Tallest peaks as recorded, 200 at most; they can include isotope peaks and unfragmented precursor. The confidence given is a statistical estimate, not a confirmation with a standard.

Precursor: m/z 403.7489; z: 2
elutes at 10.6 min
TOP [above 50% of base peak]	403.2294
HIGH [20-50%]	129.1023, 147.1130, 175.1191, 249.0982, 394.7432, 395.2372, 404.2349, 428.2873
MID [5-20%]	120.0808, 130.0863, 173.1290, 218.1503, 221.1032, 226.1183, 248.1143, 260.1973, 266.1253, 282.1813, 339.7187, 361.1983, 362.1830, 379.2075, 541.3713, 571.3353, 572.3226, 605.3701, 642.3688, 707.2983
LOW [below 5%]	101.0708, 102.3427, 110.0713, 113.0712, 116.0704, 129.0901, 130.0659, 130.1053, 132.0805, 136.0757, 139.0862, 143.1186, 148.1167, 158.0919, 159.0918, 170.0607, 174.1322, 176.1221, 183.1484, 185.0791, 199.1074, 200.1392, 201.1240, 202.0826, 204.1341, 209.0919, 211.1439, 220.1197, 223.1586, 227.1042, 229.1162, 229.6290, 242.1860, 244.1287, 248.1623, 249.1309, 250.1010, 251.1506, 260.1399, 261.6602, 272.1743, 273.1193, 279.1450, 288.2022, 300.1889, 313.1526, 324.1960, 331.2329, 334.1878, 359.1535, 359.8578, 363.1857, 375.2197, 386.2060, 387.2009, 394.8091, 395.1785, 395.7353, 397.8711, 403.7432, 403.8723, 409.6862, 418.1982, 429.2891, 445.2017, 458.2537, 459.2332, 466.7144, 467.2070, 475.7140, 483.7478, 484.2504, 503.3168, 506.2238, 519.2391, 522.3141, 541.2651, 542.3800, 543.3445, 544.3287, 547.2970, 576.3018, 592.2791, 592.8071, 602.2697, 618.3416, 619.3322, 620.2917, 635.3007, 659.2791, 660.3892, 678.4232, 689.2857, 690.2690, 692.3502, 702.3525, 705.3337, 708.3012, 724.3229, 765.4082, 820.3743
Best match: QHIPLAK (confidence 0.99)
Molecular formula: C37H63N11O9
Theoretical neutral mass: 805.4810 Da
Share of listed intensity explained: 52%
Backbone bonds with an ion: 6 of 6
Protein: 3-keto-alpha-glucoside-1,2-lyase/3-keto-2-hydroxy-glucal hydratase domain-containing protein (Celly_1661, F0RAS9)
Taxon: Cellulophaga lytica
Neutral mass: 805.483 Da
Annotated peaks:
147.1130,y1
218.1503,y2
331.2329,y3
428.2873,y4
541.3713,y5
339.7187,y6^2
266.1253,b2
379.2075,b3
660.3892,b6
129.1023,y1-H2O
130.0863,y1-NH3
200.1392,y2-H2O
201.1240,y2-NH3
248.1143,b2-H2O
249.0982,b2-NH3
361.1983,b3-H2O
362.1830,b3-NH3
458.2537,b4-H2O
459.2332,b4-NH3
229.6290,b4-H2O^2
571.3353,b5-H2O
572.3226,b5-NH3
642.3688,b6-H2O
101.0708,a1
394.7432,precursor-H2O^2
395.2372,precursor-NH3^2
183.1484,internal IP-CO
211.1439,internal IP
251.1506,internal HI
282.1813,internal PLA
110.0713,immonium H
130.1053,y1-H2O M+1
148.1167,y1 M+1
250.1010,b2-NH3 M+1
363.1857,b3-NH3 M+1
395.7353,precursor-NH3^2 M+1
429.2891,y4 M+1

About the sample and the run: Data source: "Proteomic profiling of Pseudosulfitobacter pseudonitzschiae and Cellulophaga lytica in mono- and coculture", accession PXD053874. The study covers Cellulophaga lytica and Pseudosulfitobacter pseudonitzschiae. The study examines how coculture on agar affects the proteomes of the marine bacteria Pseudosulfitobacter pseudonitzschiae SW and Cellulophaga lytica PlyA2, which interact through microbial hitchhiking. Monocultures of each strain and cocultures were grown on rich marine agar, with four biological replicate plates per condition, and analysed by label-free shotgun proteomics. The sample was digested using trypsin. MS2 spectra: HCD, acquired on Orbitrap Exploris 480.